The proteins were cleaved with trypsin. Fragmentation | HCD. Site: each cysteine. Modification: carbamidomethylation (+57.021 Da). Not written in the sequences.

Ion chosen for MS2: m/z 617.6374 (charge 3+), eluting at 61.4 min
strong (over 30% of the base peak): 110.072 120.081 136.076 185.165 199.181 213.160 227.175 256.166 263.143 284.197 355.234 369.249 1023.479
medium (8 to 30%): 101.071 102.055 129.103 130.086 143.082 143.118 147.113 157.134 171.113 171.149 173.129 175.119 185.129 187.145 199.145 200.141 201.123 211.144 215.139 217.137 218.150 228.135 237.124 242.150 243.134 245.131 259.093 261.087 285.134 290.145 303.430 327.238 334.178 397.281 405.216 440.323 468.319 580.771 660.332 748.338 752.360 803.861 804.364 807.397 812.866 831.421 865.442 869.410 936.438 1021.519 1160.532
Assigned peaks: y1 +R 175.119, y5 660.332, y6 +F 807.397, y7 +E 936.438, y8 +S 1023.479, y9 +H 1160.532, y9++ 580.771, y12++ +TSF 748.338, y13++ +E 812.866, y14++ +L 869.410, b2 +IL 227.175, y13-H2O++ 803.861, a2 199.181, Imm-E 102.055, Imm-H 110.072, Imm-F 120.081, y13-H2O++ iso1 804.364
Best candidate: ILETSFHSEFEEINR
Assignment confidence: very high, 99%
Not ruled out: none in contention
PTMs: none
Chemical formula: C82H123N21O28
Precursor error: +3.1 ppm
Bonds covered: 9 of 14
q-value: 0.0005
Peptide ends: one end was not made by the enzyme
Order not shown by the fragments: T4-F6, E11-N14